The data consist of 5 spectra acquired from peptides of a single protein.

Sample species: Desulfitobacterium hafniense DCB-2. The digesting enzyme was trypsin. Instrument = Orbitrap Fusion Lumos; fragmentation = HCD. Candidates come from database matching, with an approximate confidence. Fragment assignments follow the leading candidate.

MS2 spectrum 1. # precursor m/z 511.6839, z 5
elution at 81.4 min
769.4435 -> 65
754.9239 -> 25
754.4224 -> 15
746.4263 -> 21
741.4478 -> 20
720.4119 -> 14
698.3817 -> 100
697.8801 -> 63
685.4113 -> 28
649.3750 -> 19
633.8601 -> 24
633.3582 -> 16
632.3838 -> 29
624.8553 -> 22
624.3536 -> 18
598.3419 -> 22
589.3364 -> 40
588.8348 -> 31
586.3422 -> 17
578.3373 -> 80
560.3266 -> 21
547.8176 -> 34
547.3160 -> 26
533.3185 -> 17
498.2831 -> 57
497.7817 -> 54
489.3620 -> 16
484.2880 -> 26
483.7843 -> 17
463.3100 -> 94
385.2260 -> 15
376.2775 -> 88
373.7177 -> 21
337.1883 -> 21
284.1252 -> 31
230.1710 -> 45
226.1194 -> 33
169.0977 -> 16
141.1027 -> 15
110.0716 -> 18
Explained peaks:
376.2775 y1 +K[TMT6plex]
463.3100 y2 +S
578.3373 y3 +D
649.3750 y4 +A
746.4263 y5 +P
373.7177 y5(2+)
632.3838 b4
769.4435 b5 +H
385.2260 b5(2+)
497.7817 b7(2+) +PQ
547.3160 b8(2+) +V
633.3582 b10(2+) +TA
697.8801 b11(2+) +E
754.4224 b12(2+) +L
560.3266 y3-18
588.8348 b9-18(2+)
624.3536 b10-18(2+)
741.4478 a5
141.1027 internal PA-28
169.0977 internal PA
226.1194 internal PQ
284.1252 internal DPA
110.0716 Imm-H
230.1710 tag ion
498.2831 b7(2+) isotope
547.8176 b8(2+) isotope
589.3364 b9-18(2+) isotope
624.8553 b10-18(2+) isotope
698.3817 b11(2+) isotope
754.9239 b12(2+) isotope
First choice: [TMT6plex]-LTTSHPQVTAELVSDPADSK[TMT6plex] (99%)

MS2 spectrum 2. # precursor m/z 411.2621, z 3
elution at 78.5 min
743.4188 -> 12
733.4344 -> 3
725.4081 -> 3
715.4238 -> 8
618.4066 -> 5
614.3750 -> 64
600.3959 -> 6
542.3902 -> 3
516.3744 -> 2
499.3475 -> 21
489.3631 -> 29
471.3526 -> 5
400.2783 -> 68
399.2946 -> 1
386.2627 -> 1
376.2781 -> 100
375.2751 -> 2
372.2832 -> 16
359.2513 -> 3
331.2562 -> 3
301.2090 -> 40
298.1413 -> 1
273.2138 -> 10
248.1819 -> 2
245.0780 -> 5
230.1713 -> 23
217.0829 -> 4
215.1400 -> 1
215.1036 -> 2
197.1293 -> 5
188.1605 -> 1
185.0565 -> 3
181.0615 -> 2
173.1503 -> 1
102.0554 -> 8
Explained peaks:
376.2781 y1 +K[TMT6plex]
489.3631 y2 +L
618.4066 y3 +E
733.4344 y4 +D
301.2090 b1 +[TMT6plex]-A
400.2783 b2 +V
499.3475 b3 +V
614.3750 b4 +D
743.4188 b5 +E
359.2513 y1-17
600.3959 y3-18
715.4238 y4-18
725.4081 b5-18
273.2138 a1
372.2832 a2
471.3526 a3
215.1036 internal VD
217.0829 internal DE-28
245.0780 internal DE
102.0554 Imm-E
230.1713 tag ion
First choice: [TMT6plex]-AVVDELK[TMT6plex] (99%)

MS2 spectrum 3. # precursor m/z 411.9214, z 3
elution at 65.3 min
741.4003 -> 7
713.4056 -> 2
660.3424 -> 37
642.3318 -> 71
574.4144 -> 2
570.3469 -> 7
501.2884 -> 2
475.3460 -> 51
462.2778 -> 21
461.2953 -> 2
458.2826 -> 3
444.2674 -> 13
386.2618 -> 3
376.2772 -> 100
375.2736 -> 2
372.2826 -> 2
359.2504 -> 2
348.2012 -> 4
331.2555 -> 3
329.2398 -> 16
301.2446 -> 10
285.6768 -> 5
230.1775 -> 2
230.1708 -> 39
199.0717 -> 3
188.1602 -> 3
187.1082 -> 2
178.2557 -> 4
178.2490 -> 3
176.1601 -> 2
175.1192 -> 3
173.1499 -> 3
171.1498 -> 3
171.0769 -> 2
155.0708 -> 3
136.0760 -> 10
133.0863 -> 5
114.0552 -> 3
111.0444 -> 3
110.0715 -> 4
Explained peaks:
376.2772 y1 +K[TMT6plex]
475.3460 y2 +V
574.4144 y3 +V
329.2398 b1 +[TMT6plex]-V
444.2674 b2 +D
660.3424 b4 +TD
359.2504 y1-17
642.3318 b4-18
741.4003 b5-18
301.2446 a1
230.1708 tag ion
First choice: [TMT6plex]-VDTDVVK[TMT6plex] (95%)

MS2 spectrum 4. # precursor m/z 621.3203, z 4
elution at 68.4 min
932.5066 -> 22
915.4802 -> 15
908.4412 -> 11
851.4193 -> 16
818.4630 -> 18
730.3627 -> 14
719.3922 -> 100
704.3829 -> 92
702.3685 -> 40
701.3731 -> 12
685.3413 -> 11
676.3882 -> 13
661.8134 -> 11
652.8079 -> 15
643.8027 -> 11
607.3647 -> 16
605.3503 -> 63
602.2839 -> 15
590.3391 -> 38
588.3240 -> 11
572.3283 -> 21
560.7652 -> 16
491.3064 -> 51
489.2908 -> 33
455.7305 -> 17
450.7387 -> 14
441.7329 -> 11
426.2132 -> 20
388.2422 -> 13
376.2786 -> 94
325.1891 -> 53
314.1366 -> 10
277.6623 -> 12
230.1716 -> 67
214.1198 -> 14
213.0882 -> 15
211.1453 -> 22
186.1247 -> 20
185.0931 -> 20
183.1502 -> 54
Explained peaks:
376.2786 y1 +K[TMT6plex]
491.3064 y2 +D
605.3503 y3 +N
719.3922 y4 +N
818.4630 y5 +V
932.5066 y6 +N
388.2422 b2 +[TMT6plex]-TG
489.2908 b3 +T
590.3391 b4 +T
704.3829 b5 +N
851.4193 b6 +M[Oxidation]
908.4412 b7 +G
588.3240 y3-17
702.3685 y4-17
915.4802 y6-17
572.3283 b4-18
676.3882 a5
183.1502 internal PI-28
186.1247 internal NV-28
211.1453 internal PI
214.1198 internal NV
325.1891 internal PIN
230.1716 tag ion
First choice: [TMT6plex]-TGTTNM[Oxidation]GTETTPINVNNDK[TMT6plex] (99%)

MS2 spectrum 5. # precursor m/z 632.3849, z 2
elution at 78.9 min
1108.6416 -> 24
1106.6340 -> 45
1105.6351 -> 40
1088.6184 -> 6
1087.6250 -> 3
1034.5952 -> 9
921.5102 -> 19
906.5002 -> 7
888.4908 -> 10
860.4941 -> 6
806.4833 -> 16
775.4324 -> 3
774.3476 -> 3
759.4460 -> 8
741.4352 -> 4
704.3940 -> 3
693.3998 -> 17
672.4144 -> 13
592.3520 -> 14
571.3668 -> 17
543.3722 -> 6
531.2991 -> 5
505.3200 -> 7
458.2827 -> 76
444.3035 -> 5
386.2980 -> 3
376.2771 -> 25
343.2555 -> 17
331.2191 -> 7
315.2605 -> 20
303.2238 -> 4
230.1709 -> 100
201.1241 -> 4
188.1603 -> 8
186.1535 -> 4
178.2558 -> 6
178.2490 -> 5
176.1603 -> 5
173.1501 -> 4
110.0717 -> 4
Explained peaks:
376.2771 y1 +K[TMT6plex]
505.3200 y2 +E
592.3520 y3 +S
693.3998 y4 +T
806.4833 y5 +I
921.5102 y6 +D
343.2555 b1 +[TMT6plex]-I
458.2827 b2 +D
571.3668 b3 +I
672.4144 b4 +T
759.4460 b5 +S
888.4908 b6 +E
741.4352 b5-18
315.2605 a1
543.3722 a3
860.4941 a6
230.1709 tag ion
First choice: [TMT6plex]-IDITSEK[TMT6plex] (99%)

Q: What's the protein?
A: Putative cell wall binding repeat 2-containing protein (Dhaf_4483, B8FWI6).

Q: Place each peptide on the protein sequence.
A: AVVDELK (118-124), IDITSEK (400-406), LTTSHPQVTAELVSDPADSK (564-583), VDTDVVK (733-739), TGTTNMGTETTPINVNNDK (819-837).

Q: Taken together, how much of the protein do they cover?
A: The coverage comes to 60 of 1135 residues, or 5%.